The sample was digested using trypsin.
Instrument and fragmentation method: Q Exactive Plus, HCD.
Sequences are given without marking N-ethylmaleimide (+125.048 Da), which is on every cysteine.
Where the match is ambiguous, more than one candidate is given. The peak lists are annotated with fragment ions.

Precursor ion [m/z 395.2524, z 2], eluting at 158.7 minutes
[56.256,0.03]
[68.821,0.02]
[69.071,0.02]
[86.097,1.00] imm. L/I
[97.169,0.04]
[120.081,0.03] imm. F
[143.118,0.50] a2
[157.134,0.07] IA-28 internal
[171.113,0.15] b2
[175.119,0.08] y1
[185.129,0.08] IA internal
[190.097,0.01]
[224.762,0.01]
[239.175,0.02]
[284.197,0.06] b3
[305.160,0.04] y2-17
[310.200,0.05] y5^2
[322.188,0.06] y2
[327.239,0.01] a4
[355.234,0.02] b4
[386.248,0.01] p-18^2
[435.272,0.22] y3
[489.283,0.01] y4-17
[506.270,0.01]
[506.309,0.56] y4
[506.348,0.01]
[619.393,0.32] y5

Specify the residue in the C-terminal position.
R, that is, arginine.

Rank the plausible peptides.
GLIALFR
P(correct): 0.99
Could also be: none in contention

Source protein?
Trifunctional enzyme subunit alpha, mitochondrial (Mtpalpha, Q9V397), residues 350 to 356.

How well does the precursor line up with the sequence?
The error is -0.8 ppm relative to the theoretical m/z of 395.2527.

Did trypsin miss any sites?
It has none.